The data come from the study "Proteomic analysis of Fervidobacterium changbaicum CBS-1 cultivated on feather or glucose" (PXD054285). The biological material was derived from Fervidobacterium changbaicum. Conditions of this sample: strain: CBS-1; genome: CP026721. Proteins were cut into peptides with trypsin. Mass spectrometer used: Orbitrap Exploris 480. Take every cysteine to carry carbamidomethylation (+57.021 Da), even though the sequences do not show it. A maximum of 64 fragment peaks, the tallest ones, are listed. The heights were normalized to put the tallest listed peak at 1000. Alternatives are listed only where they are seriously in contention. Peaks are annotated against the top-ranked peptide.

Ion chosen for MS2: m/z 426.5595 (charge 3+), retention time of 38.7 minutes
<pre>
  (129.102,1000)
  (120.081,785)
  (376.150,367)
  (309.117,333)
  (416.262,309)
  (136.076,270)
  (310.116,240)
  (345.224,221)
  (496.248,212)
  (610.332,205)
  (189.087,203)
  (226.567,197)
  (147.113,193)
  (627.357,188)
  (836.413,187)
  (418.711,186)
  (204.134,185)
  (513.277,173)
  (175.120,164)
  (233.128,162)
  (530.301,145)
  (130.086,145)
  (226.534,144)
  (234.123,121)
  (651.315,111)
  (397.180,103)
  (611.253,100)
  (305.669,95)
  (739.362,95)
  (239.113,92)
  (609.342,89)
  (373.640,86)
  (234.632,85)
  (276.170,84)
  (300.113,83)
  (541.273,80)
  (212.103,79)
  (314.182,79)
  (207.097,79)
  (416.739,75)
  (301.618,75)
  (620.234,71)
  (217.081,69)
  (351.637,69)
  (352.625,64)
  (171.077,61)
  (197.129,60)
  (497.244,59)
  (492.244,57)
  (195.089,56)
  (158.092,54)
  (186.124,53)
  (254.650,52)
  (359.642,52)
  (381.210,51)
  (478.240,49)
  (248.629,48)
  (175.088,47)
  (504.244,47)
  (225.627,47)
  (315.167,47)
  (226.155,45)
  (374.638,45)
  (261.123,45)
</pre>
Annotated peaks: 175.120 -> y(1); 345.224 -> y(3); 416.262 -> y(4); 530.301 -> y(5); 627.357 -> y(6); 314.182 -> y(6)++; 276.170 -> b(2); 651.315 -> b(5); 158.092 -> y(1)-NH3; 513.277 -> y(5)-NH3; 610.332 -> y(6)-NH3; 305.669 -> y(6)-NH3++; 376.150 -> PYD internal; 504.244 -> KPYD internal; 120.081 -> imm(F); 136.076 -> imm(Y)
Call: FKPYDPNAGLR
Match confidence: very high, 99%
Modifications: none
Monoisotopic mass: 1276.6564 Da
Error: +0.2 ppm
Matched intensity: 36%
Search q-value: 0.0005
Neutral mass: 1276.657 Da